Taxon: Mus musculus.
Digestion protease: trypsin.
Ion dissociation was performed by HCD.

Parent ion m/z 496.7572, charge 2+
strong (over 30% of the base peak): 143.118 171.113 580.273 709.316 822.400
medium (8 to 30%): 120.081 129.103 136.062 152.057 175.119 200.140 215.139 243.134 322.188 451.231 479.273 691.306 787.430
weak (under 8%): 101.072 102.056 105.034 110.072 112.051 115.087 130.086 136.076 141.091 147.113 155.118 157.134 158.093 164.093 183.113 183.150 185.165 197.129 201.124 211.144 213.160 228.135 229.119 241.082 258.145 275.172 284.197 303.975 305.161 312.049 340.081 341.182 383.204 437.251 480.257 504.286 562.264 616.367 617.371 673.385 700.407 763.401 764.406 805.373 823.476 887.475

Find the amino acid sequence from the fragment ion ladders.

Precursor (2+) at m/z 496.7572: neutral mass 991.500 Da.

y fragments, read from the C-terminus, starting with one water and one proton (19.018):
y1 175.119: +156.101 = R
y2 322.188: +147.069 = F
y3 451.231: +129.043 = E
y4 580.273: +129.042 = E
y5 709.316: +129.043 = E
y6 822.400: +113.084 = L/I
From the final y ion to the full peptide (MH+): 170.11 = a gap that may be A + V, or G + L/I (this step gives no order)

With a proton (1.007) as the starting point, the b ladder from the N-terminus reads:
b2 171.113: +170.106 = a gap that may be A + V, or G + L/I (this step gives no order)
b3 284.197: +113.084 = L/I

Putting the steps together: <170.106>LEEEFR. This is not a full sequence. Leu and Ile weigh the same, so both are written L.

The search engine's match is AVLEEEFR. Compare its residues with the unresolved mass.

170.106 = AV (calculated 170.106)
Calculated mass 991.497 Da; observed 991.500 Da.

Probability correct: 98%
What each peak is:
175.119  y1 +R
322.188  y2 +F
451.231  y3 +E
580.273  y4 +E
709.316  y5 +E
822.400  y6 +L
171.113  b2 +AV
284.197  b3 +L
158.093  y1-NH3
305.161  y2-NH3
562.264  y4-H2O
691.306  y5-H2O
805.373  y6-NH3
143.118  a2
185.165  int VL-CO
213.160  int VL
215.139  int LE-CO
243.134  int LE
102.056  E immonium
120.081  F immonium